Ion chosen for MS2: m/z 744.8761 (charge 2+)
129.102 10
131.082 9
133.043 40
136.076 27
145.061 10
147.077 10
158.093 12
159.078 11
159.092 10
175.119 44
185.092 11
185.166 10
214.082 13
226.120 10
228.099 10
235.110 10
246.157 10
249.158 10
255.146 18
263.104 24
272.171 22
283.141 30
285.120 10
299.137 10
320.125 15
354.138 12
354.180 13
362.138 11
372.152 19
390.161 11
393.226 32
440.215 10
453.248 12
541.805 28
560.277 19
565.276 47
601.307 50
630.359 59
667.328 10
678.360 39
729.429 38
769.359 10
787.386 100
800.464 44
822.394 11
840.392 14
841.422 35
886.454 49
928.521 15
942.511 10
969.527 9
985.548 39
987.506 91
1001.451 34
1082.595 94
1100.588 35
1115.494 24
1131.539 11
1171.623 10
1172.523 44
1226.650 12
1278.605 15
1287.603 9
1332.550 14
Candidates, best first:
- FDGSPGQAVGEVVAR [confident, 99%]
Elemental formula: C64H101N19O22 | Precursor mass error: +0.5 ppm | Explained intensity: 33% | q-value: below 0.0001 | Species: Homo sapiens | Order taken from the database: F1-D2, G10-V13
Fragment annotation:
1082.60  y11
630.36  y6
175.12  y1
800.46  y8
985.55  y10
729.43  y7
283.14  PGQ internal
541.81  y11^2+
263.10  b2
320.13  b3
928.52  y9
354.18  PGQA internal
453.25  PGQAV internal
1226.65  y13
158.09  y1-NH3
246.16  y2
235.11  a2
299.14  GSPG internal

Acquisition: This sample is of Homo sapiens origin. Sample details: strain: OSU-CLL; material: cells; treatment: alkyne-tagged analog 19; time: 2 h; extract: click-chemistry biotin azide streptavidin pull-down, tryptic digest. The proteins underwent trypsin digestion. The instrument in this experiment was Orbitrap Fusion Lumos; ions were fragmented by HCD.